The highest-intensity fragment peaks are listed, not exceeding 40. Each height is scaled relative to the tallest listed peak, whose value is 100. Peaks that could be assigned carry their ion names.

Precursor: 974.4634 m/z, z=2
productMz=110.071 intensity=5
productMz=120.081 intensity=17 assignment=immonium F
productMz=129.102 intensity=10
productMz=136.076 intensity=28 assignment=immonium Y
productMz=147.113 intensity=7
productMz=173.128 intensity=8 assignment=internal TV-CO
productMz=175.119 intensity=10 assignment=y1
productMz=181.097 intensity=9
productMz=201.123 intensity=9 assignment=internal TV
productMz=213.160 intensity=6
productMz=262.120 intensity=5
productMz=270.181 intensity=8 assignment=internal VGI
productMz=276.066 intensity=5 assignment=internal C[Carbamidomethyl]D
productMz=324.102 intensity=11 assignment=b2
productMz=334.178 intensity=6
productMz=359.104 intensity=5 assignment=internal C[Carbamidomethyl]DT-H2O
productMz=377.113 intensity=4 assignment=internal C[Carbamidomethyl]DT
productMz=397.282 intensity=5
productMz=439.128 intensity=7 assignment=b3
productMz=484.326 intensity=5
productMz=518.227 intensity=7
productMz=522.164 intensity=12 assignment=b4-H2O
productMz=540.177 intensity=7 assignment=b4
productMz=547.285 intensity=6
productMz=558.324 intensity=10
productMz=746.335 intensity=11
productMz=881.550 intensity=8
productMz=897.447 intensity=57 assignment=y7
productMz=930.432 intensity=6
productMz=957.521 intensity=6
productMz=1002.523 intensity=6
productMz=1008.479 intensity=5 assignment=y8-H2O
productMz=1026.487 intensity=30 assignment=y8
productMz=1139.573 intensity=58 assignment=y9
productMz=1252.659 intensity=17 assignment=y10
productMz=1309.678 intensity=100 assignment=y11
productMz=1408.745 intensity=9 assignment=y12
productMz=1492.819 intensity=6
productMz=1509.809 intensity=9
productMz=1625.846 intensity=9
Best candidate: YC[Carbamidomethyl]DTVGILEPFTTFER (99%)
Molecular formula: C88H130N20O28S; Calculated monoisotopic mass: 1946.9084 Da; Matched intensity: 74%; Backbone bonds with an ion: 9 of 15; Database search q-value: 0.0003

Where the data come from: Sonication lysis, ultracentrifugation into soluble and membrane fractions, RapiGest, reduction/alkylation, Trypsin/LysC digestion, C18 stage tip; nanoLC C18 150 min gradient on Orbitrap Exploris 480, DDA top10 HCD. Digest: trypsin. The peptides were measured on Orbitrap Exploris 480.